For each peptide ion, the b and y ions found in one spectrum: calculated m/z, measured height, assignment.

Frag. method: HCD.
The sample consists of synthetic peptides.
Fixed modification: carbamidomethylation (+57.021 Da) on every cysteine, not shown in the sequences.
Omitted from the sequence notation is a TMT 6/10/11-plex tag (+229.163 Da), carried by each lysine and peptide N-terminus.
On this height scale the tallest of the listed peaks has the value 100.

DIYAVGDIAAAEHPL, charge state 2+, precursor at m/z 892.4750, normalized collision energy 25
229.155 15 y2
345.197 4 b1
366.214 16 y3
458.281 5 b2
495.256 4 y4
566.293 5 y5
621.345 4 b3
637.330 3 y6
692.382 6 b4
708.367 1 y7
778.401 100 b13 2+
791.450 13 b5
821.452 7 y8
826.928 9 b14 2+
848.472 2 b6
963.498 15 b7
993.500 3 y10
1076.583 7 b8
1092.568 1 y11
1147.620 7 b9
1163.605 2 y12
1218.657 7 b10
1289.694 5 b11
1326.669 2 y13
1418.736 27 b12
1439.753 2 y14
1555.795 4 b13

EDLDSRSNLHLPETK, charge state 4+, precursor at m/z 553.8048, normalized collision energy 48
352.213 11 y4 2+
359.213 27 b1
376.276 89 y1
473.246 17 b6 2+
474.240 70 b2
477.323 100 y2
516.762 8 b7 2+
573.783 72 b8 2+
587.324 19 b3
606.366 63 y3
630.325 12 b9 2+
702.351 86 b4
703.419 38 y4
789.383 8 b5
1146.559 4 b8

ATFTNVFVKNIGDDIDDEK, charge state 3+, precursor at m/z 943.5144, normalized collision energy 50
301.207 100 b1
376.276 39 y1
402.255 75 b2
505.318 40 y2
549.323 51 b3
620.345 15 y3
650.371 42 b4
735.372 4 y4
764.414 93 b5
848.456 5 y5
863.482 33 b6
963.483 4 y6
983.530 3 y13 2+
1010.551 13 b7
1109.619 4 b8
1135.532 3 y8

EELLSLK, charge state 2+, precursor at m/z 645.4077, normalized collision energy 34
359.213 66 b1
376.276 76 y1
488.255 100 b2
489.360 38 y2
576.392 93 y3
601.339 81 b3
689.476 76 y4
714.424 80 b4
801.456 45 b5
802.560 69 y5
914.540 35 b6
931.603 49 y6

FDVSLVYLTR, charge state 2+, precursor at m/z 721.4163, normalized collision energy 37
175.119 79 y1
276.167 11 y2
377.239 25 b1
389.251 11 y3
492.266 100 b2
552.314 14 y4
591.334 54 b3
651.382 11 y5
678.366 46 b4
764.466 11 y6
791.450 93 b5
851.499 29 y7
890.518 96 b6
950.567 79 y8
1053.582 43 b7
1065.594 36 y9
1166.666 11 b8

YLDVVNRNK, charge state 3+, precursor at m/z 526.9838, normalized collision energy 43
323.714 3 y3 2+
376.276 22 y1
380.735 3 y4 2+
393.234 27 b1
430.269 3 y5 2+
479.803 45 y6 2+
490.319 25 y2
506.318 14 b2
537.317 5 y7 2+
545.316 3 b7 2+
593.859 7 y8 2+
602.338 4 b8 2+
621.345 100 b3
720.413 24 b4
760.463 2 y4
819.481 6 b5
859.531 2 y5
933.524 2 b6
958.600 1 y6
1073.626 2 y7

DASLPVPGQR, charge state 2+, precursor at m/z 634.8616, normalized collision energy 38
175.119 68 y1
303.178 4 y2
345.197 64 b1
360.199 4 y3
416.234 30 b2
457.252 55 y4
503.266 67 b3
556.320 4 y5
616.350 100 b4
653.373 59 y6
713.403 27 b5
766.457 10 y7
812.472 45 b6
853.489 14 y8
924.526 39 y9
966.546 2 b8
1094.604 5 b9

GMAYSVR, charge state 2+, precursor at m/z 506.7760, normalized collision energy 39
175.119 100 y1
274.187 8 y2
287.192 10 b1
418.232 19 b2
489.269 60 b3
524.283 8 y4
595.320 9 y5
652.333 53 b4
726.360 6 y6
739.365 65 b5
838.433 14 b6

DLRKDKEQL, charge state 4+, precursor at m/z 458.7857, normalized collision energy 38
132.102 3 y1
307.695 2 b3 2+
345.197 89 b1
362.894 16 b5 3+
458.281 9 b2
458.954 52 y7 3+
496.648 100 y8 3+
524.994 4 b7 3+
543.837 4 b5 2+
609.877 5 y6 2+
746.461 5 y4

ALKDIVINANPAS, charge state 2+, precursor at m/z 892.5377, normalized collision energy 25
274.140 21 y3
388.183 4 y4
549.868 5 b6 2+
606.410 5 b7 2+
663.431 7 b8 2+
686.347 2 y7
698.950 21 b9 2+
755.971 100 b10 2+
804.498 7 b11 2+
840.016 35 b12 2+
886.576 5 b4
999.660 2 b5
1098.729 4 b6
1211.813 5 b7
1325.856 2 b8
1396.893 5 b9
1510.936 10 b10

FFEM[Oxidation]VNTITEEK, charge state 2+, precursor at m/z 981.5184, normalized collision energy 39
376.276 79 y1
377.239 82 b1
505.318 48 y2
524.307 45 b2
634.361 29 y3
653.350 75 b3
655.347 2 y9 2+
735.409 54 y4
793.403 6 y11 2+
800.385 10 b4
848.493 21 y5
899.453 5 b5
949.540 100 y6
1013.496 3 b6
1063.583 19 y7
1162.652 9 y8
1227.628 2 b8